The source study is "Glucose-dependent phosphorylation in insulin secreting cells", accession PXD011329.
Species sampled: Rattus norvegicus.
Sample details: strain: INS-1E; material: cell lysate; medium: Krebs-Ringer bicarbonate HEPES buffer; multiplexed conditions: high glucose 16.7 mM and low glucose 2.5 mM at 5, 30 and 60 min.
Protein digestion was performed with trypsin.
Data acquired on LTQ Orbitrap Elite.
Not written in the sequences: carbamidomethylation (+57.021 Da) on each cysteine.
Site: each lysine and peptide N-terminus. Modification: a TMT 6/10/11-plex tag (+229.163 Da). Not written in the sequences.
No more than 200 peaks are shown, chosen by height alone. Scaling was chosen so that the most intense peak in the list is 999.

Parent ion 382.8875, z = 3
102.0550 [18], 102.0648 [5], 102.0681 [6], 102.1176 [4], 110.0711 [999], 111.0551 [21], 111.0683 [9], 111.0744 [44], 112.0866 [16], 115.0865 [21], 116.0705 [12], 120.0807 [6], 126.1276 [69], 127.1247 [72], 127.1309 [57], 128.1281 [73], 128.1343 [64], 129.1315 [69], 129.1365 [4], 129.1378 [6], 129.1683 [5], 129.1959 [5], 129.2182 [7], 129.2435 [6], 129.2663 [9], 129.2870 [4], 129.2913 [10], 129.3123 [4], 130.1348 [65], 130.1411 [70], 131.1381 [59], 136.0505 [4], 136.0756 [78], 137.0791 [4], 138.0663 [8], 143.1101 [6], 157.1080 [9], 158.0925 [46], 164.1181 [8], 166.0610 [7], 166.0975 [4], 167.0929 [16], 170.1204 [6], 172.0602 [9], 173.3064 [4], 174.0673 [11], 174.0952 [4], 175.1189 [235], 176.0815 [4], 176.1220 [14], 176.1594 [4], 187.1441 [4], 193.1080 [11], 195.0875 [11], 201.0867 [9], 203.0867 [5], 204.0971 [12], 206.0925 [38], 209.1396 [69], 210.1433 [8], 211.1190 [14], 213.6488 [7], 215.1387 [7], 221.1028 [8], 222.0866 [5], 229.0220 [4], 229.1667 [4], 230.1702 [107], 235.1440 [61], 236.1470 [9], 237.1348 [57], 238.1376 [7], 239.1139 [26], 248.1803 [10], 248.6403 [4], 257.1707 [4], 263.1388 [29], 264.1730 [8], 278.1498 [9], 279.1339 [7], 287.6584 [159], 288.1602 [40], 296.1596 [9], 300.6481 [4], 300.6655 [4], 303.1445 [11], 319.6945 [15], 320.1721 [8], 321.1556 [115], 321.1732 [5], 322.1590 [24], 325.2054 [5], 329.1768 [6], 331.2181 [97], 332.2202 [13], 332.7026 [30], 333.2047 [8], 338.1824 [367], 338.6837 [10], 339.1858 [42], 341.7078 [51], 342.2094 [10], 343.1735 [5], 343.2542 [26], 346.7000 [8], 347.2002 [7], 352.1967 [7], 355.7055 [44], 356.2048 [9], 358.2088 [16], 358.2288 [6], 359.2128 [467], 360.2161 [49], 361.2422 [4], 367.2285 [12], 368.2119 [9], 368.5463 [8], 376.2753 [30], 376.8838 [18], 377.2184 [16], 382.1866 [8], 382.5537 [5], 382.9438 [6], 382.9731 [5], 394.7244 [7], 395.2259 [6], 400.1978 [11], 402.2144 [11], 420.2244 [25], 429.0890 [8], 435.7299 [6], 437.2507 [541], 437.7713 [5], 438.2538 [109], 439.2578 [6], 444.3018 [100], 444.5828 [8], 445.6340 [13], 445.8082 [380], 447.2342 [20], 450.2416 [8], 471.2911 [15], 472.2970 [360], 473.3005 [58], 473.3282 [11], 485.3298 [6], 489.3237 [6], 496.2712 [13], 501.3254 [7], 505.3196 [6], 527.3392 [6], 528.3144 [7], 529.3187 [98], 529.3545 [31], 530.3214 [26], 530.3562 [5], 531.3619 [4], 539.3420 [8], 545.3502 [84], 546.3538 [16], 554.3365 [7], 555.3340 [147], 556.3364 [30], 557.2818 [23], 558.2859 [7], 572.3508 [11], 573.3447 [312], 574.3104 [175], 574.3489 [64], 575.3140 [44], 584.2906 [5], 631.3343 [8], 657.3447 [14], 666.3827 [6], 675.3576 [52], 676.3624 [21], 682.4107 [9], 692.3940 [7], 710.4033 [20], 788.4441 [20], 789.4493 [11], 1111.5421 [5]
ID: ELTHVYR, almost certain, 99%
Monoisotopic mass: 1145.6396 Da; Error: +0.9 ppm; Intensity explained: 81%; Bonds covered: 6 of 6; Protein: Oxysterol-binding protein (Osbp, D4A9D8); Residues: 780-786
Assigned peaks: 102.0550 [immonium E], 110.0711 [immonium H], 111.0744 [immonium H isotope], 112.0866 [immonium R-17], 126.1276 [tag reporter], 127.1247 [tag reporter], 127.1309 [tag reporter], 128.1281 [tag reporter], 128.1343 [tag reporter], 129.1315 [tag reporter], 129.1365 [tag reporter], 129.1378 [tag reporter], 130.1348 [tag reporter], 130.1411 [tag reporter], 131.1381 [tag reporter], 136.0756 [immonium Y], 137.0791 [immonium Y isotope], 157.1080 [y1-18], 158.0925 [y1-17], 175.1189 [y1], 176.1220 [y1 isotope], 187.1441 [int. LT-28], 209.1396 [int. HV-28], 210.1433 [int. HV-28 isotope], 211.1190 [int. TH-28], 215.1387 [int. LT], 221.1028 [int. TH-18], 230.1702 [intact tag], 235.1440 [int. VY-28], 236.1470 [int. VY-28 isotope], 237.1348 [int. HV], 238.1376 [int. HV isotope], 239.1139 [int. TH], 263.1388 [int. VY], 287.6584 [y4^2], 288.1602 [y4^2 isotope], 320.1721 [y2-18], 321.1556 [y2-17], 322.1590 [y2-17 isotope], 329.1768 [y5-18^2], 331.2181 [a1], 332.2202 [a1 isotope], 338.1824 [y2], 339.1858 [y2 isotope], 346.7000 [b4-18^2], 347.2002 [b4-18^2 isotope], 352.1967 [int. LTH], 355.7055 [b4^2], 356.2048 [b4^2 isotope], 359.2128 [b1], 360.2161 [b1 isotope], 376.8838 [precursor-18^3], 377.2184 [precursor-18^3 isotope], 394.7244 [y6^2], 395.2259 [y6^2 isotope], 400.1978 [int. HVY], 420.2244 [y3-17], 437.2507 [y3], 438.2538 [y3 isotope], 439.2578 [y3 2nd isotope], 444.3018 [a2], 472.2970 [b2], 473.3005 [b2 isotope], 545.3502 [a3], 546.3538 [a3 isotope], 555.3340 [b3-18], 556.3364 [b3-18 isotope], 557.2818 [y4-17], 558.2859 [y4-17 isotope], 573.3447 [b3], 574.3104 [y4], 574.3489 [b3 isotope], 575.3140 [y4 isotope], 657.3447 [y5-18], 675.3576 [y5], 676.3624 [y5 isotope], 682.4107 [a4], 692.3940 [b4-18], 710.4033 [b4], 788.4441 [y6], 789.4493 [y6 isotope]